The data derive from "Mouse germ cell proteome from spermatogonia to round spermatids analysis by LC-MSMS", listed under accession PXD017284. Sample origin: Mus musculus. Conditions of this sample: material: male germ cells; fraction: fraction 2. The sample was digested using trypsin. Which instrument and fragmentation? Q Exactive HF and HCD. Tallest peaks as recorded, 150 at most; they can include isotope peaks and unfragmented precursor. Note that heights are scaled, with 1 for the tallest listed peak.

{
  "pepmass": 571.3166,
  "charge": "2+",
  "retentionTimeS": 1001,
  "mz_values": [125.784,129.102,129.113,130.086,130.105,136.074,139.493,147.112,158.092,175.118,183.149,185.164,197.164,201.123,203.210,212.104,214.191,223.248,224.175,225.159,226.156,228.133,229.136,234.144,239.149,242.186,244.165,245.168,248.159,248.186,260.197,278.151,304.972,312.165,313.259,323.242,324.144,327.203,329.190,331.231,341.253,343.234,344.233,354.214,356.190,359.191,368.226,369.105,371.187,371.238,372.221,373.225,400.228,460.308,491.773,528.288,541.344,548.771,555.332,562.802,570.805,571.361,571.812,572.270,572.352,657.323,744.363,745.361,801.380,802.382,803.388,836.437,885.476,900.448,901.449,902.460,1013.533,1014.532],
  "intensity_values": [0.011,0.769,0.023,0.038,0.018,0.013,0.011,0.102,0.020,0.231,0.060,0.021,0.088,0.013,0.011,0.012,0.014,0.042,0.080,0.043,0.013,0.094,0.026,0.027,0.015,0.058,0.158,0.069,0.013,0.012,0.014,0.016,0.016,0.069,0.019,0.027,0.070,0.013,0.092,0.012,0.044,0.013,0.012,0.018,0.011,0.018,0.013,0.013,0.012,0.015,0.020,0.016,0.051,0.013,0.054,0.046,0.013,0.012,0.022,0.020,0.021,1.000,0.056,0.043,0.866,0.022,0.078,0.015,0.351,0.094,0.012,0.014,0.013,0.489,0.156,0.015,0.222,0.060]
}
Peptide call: KLVGSEQAPGR
Match confidence: confident
Molecular formula: C48H84N16O16
Theoretical neutral mass: 1140.6251 Da
Precursor error: -5.7 ppm
Share of listed intensity explained: 37%
Backbone bonds with an ion: 9 of 10
Protein match: Rab-like protein 6 (Rabl6, Q5U3K5)
Organism: Mus musculus
Peak identities: imm R 129.113, y1-NH3 158.092, y1 175.118, a2 214.191, b2-H2O 224.175, b2-NH3 225.159, b2 242.186, y3-NH3 312.165, a3 313.259, b3-H2O 323.242, y3 329.190, b3 341.253, y4 400.228, y5 528.288, parent-NH3²⁺ 562.802, y6 657.323, y7 744.363, y7 M+1 745.361, y8 801.380, y8 M+1 802.382, y8 M+2 803.388, y9 900.448, y9 M+1 901.449, y9 M+2 902.460, y10 1013.533, y10 M+1 1014.532